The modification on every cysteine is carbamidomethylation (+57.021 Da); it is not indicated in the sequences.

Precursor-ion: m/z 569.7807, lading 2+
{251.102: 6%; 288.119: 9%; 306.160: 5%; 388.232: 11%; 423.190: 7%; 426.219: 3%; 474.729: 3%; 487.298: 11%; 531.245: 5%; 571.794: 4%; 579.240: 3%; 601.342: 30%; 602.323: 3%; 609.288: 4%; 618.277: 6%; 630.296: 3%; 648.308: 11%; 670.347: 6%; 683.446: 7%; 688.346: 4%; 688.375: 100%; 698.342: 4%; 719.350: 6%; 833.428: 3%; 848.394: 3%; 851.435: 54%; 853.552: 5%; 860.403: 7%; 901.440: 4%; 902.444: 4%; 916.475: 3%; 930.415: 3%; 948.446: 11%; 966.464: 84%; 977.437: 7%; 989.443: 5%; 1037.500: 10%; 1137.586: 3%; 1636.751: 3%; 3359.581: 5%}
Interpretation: TADYSNVNVR
Reliability: very high, 99%
Calculated monoisotopic mass: 1137.5415 Da
Precursor mass error: +4.7 ppm
Explained intensity: 72%
Bonds covered: 7 of 9
Neutral mass: 1137.547 Da
Peak annotations: 251.102 [YS internal] | 288.119 [b3+] | 388.232 [y3+] | 426.219 [y7++] | 474.729 [y8-H2O++] | 487.298 [y4+] | 601.342 [y5+] | 688.375 [y6+] | 833.428 [y7-H2O+] | 851.435 [y7+] | 948.446 [y8-H2O+] | 966.464 [y8+] | 1037.500 [y9+]

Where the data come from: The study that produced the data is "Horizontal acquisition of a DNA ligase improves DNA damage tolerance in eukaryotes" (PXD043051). organism=Adineta vaga. Conditions of this sample: material: whole animal soluble protein extract. Proteins were digested with trypsin. The measurements were made on timsTOF Pro.